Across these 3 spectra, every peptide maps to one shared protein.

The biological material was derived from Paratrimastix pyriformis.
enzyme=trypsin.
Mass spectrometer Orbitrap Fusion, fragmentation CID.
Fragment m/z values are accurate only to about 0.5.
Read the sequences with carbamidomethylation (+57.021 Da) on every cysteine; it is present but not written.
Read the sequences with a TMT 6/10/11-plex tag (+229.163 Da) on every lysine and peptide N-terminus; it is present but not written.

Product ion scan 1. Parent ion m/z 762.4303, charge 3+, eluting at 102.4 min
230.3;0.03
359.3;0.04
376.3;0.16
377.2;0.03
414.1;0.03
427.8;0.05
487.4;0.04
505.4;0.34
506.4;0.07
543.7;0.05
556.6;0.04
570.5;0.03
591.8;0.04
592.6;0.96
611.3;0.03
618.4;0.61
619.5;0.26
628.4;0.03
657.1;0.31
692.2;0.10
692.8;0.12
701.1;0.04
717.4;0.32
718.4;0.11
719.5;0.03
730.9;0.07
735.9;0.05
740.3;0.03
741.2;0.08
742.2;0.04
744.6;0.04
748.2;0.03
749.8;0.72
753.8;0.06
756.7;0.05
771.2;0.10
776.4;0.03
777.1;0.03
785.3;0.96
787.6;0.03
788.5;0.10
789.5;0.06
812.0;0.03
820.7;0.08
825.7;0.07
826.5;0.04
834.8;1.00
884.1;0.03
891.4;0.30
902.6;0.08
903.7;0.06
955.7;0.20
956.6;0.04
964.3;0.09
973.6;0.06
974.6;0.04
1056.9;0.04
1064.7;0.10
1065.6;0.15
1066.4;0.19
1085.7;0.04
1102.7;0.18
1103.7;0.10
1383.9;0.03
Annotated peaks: 376.3 [y1 +K] | 505.4 [y2 +E] | 618.4 [y3 +I] | 717.4 [y4 +V] | 788.5 [y5 +A] | 902.6 [y6 +N] | 973.6 [y7 +A] | 1102.7 [y8 +E] | 964.3 [y15^2] | 628.4 [b3 +ELR] | 427.8 [b5^2 +PE] | 592.6 [b8^2 +LTD] | 657.1 [b9^2 +E] | 1383.9 [b10 +A] | 692.8 [b10^2] | 749.8 [b11^2 +N] | 785.3 [b12^2 +A] | 834.8 [b13^2 +V] | 891.4 [b14^2 +I] | 741.2 [b11-NH3^2] | 377.2 [y1 13C] | 506.4 [y2 13C] | 619.5 [y3 13C] | 718.4 [y4 13C] | 789.5 [y5 13C] | 974.6 [y7 13C] | 1103.7 [y8 13C]
Best hit: ELRPELTDEANAVIEK - 99%

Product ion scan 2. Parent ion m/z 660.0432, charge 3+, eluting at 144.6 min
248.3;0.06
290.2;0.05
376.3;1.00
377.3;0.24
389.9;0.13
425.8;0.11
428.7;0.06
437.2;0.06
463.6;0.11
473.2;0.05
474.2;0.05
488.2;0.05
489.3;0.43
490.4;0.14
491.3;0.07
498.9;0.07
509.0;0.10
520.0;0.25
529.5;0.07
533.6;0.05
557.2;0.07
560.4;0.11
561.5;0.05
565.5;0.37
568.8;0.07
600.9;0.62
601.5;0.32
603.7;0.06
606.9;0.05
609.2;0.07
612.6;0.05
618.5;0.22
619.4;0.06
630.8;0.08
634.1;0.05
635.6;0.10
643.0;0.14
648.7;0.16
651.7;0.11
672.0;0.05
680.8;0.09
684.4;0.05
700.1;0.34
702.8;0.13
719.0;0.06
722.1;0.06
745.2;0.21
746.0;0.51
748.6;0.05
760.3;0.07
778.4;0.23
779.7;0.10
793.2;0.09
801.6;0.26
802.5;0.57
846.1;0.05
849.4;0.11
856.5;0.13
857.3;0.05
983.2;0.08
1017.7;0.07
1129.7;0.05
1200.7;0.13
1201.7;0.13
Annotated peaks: 376.3 [y1 +K] | 489.3 [y2 +L] | 778.4 [y4 +CE] | 389.9 [y4^2] | 849.4 [y5 +A] | 856.5 [b6] | 428.7 [b6^2] | 509.0 [b7^2 +C] | 1129.7 [b8 +L] | 565.5 [b8^2] | 1200.7 [b9 +A] | 600.9 [b9^2] | 680.8 [b10^2 +C] | 760.3 [y4-H2O] | 672.0 [b10-H2O^2] | 793.2 [b12-H2O^2] | 529.5 [a3] | 618.5 [y3 or y8^2] | 377.3 [y1 13C] | 490.4 [y2 13C] | 857.3 [b6 13C]
Best hit: LTLADICLACELK - 99%

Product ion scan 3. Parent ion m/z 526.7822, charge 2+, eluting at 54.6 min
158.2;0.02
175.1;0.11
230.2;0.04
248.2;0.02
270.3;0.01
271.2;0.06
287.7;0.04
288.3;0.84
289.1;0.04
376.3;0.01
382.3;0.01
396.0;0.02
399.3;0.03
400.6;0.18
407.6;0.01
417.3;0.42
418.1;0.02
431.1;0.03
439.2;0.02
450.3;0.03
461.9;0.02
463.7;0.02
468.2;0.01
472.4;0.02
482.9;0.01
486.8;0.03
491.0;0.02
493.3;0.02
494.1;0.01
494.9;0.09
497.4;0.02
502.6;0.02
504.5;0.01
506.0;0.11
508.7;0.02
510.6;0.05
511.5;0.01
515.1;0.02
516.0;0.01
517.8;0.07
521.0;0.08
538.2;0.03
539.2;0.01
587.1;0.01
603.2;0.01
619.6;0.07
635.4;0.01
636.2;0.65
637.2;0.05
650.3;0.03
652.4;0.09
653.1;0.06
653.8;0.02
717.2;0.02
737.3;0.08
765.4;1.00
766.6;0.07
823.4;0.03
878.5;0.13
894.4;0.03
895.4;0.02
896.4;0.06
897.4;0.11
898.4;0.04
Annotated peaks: 175.1 [y1 +R] | 288.3 [y2 +I] | 417.3 [y3 +E] | 450.3 [b2 +GY] | 636.2 [b4 +AD] | 765.4 [b5 +E] | 878.5 [b6 +I] | 271.2 [y2-NH3] | 399.3 [y3-H2O] | 737.3 [a5] | 517.8 [precursor-H2O^2] | 418.1 [y3 13C] | 637.2 [b4 13C]
Best hit: GYADEIR - 99%

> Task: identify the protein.
DNA helicase (PAPYR_5678, A0ABQ8ULA4).

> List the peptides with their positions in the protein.
GYADEIR (300-306), ELRPELTDEANAVIEK (621-636), LTLADICLACELK (1058-1070).

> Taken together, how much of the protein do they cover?
2% of the protein: 36 of 1495 residues.